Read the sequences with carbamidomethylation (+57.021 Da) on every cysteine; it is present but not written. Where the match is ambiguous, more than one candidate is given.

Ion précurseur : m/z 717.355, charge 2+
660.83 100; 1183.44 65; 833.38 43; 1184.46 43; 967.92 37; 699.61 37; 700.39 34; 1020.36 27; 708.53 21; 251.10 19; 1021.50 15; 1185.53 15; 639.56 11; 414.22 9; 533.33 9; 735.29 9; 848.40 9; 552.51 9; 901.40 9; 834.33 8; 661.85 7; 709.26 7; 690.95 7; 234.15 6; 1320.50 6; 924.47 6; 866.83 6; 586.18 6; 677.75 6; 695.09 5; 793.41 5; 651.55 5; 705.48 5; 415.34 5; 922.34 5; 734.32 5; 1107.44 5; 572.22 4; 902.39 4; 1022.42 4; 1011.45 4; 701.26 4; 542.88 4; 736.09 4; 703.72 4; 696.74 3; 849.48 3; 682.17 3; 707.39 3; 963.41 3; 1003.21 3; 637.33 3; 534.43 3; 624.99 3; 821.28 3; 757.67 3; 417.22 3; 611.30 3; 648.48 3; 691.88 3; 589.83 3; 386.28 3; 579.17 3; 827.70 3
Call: LHYGDLSDASSLR
Estimated probability: 0.99
Lower-ranked matches: none in contention
Chemical formula: C61H96N18O22; Calculated mass: 1432.6947 Da; Backbone bonds with an ion: 8 of 12; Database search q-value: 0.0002; Protein match: GDP-mannose 4,6-dehydratase (KP509_34G056900, A0A8T2QK35); Measured neutral mass: 1432.695 Da; Residues whose order the peaks leave open: A9-R13
Peak identities:
y5: 533.33
y6: 648.48
y7: 735.29
y8: 848.40
y9: 963.41
y10: 1020.36
y11: 1183.44
y12: 1320.50
y12(2+): 660.83
b2: 251.10
b3: 414.22
b5: 586.18
b8: 901.40
a3: 386.28
parent-18(2+): 708.53
y5 isotope: 534.43
y8 isotope: 849.48
b8 isotope: 902.39
y10 isotope: 1021.50
y11 isotope: 1184.46

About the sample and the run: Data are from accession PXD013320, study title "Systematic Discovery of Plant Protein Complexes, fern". The sample was obtained from Ceratopteris richardii. Native protein complexes of fern (Ceratopteris richardii) frond extract were separated by size exclusion chromatography to profile co-fractionating proteins. Runs are consecutive fractions of a single separation, with no treatment comparison. Experimental condition: run type: fraction series; material: frond extract; extract: native extract, size exclusion chromatography. Cleavage enzyme: trypsin. What were the spectra measured on? Orbitrap Fusion. The fragment scans are low resolution (about ±0.5 m/z).